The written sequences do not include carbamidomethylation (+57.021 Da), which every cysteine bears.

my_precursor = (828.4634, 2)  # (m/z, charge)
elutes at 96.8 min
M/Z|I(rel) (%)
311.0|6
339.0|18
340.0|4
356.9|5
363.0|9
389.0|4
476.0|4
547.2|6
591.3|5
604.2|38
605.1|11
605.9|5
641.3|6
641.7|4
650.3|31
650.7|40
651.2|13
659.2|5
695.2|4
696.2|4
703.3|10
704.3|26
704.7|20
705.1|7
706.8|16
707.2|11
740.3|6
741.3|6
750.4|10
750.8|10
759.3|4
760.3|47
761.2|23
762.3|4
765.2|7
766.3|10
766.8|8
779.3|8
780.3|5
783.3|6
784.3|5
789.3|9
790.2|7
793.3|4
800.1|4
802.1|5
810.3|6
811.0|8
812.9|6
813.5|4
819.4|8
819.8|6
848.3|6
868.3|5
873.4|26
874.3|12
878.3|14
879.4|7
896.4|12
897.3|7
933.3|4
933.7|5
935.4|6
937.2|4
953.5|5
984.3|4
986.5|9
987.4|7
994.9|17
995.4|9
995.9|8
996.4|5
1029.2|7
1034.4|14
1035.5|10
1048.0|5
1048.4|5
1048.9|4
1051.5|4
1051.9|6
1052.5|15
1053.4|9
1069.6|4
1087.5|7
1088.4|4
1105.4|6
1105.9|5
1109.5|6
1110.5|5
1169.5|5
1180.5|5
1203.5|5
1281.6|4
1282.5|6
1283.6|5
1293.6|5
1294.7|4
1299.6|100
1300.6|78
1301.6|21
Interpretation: GVSLPDTLLGVGALTDK [0.99]
Elemental formula: C73H126N18O25 | Calculated mass: 1654.9142 Da | Intensity explained: 60% | Backbone bonds with an ion: 12 of 16 | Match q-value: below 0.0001 | Residues the ladder does not order: G1-V2, P5-D6, T15-K17
Interpreted peaks: y13 (1299.6) | y13 iso1 (1300.6) | y8 (760.3) | y13++ (650.7) | y6 (604.2) | y9 (873.4) | y8 iso1 (761.2) | b4-H2O (339.0) | y14++ (706.8) | b11 (1052.5) | b9-H2O (878.3) | b11-H2O (1034.4) | y9 iso1 (874.3) | b9 (896.4) | y6 iso1 (605.1) | b11-H2O iso1 (1035.5) | y15++ (750.4) | y7 (703.3) | b11 iso1 (1053.4) | y10 (986.5) | y3 (363.0) | prec-H2O++ (819.4) | b9 iso1 (897.3) | b9-H2O iso1 (879.4) | y10 iso1 (987.4) | y11 (1087.5) | b8-H2O (765.2) | y5 (547.2) | b12 (1109.5) | y13-NH3 (1282.5) | b10-H2O (935.4) | b8 (783.3) | b13 (1180.5) | y13-NH3 iso1 (1283.6) | b10 (953.5) | b14 (1293.6) | b12 iso1 (1110.5) | y4 (476.0) | y11 iso1 (1088.4) | y11-H2O (1069.6) | y13-H2O (1281.6) | b14 iso1 (1294.7)

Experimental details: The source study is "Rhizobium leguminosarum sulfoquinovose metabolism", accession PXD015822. The analysed material came from Rhizobium cf. leguminosarum. Conditions of this sample: material: whole cell lysate; treatment: sulfoquinovose. Proteins were subjected to digestion with trypsin. Acquisition: CID on LTQ Orbitrap Elite. Fragment tolerance: 0.5 m/z.